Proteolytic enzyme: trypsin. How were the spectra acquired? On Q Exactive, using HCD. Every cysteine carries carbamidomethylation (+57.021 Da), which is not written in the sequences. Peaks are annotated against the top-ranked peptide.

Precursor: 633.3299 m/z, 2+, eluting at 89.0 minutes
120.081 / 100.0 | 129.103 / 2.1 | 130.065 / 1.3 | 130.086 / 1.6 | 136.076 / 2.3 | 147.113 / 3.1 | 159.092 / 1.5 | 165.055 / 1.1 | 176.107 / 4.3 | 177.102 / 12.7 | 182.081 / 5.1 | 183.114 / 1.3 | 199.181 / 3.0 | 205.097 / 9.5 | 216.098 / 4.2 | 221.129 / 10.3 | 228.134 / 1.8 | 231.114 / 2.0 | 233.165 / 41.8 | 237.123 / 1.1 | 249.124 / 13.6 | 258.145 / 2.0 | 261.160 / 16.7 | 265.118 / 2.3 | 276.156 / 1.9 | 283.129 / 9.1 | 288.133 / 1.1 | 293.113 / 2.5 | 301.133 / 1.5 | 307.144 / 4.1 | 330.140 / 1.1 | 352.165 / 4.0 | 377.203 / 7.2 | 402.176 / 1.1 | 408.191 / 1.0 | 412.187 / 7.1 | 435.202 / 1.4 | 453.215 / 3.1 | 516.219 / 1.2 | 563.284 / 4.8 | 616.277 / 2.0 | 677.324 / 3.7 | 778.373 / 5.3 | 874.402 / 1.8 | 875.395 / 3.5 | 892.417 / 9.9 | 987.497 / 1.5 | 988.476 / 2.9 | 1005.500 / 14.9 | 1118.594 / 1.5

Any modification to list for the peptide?
No reportable modification.

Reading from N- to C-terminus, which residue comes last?
Lysine (K)

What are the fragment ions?
120.08 imm F; 233.17 a2; 261.16 b2; 1005.50 y8; 892.42 y7; 377.20 y3; 778.37 y6; 563.28 y4; 216.10 internal-NT; 677.32 y5; 875.40 y7-17; 147.11 y1; 988.48 y8-17; 129.10 y1-18; 258.15 y2-18; 276.16 y2; 874.40 y7-18; 228.13 internal-LN; 130.09 y1-17; 1118.59 y9; 159.09 imm W; 987.50 y8-18; 516.22 internal-NTNW; 330.14 internal-NTN; 402.18 internal-TNW; 288.13 internal-WT

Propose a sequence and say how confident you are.
FLLNTNWTEK
How sure: very strong
Next best: none close

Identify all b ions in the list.
b2.

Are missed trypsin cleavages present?
Missed cleavages: none.

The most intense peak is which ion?
The ion at m/z 120.081 is imm F, corresponding to the immonium ion of phenylalanine.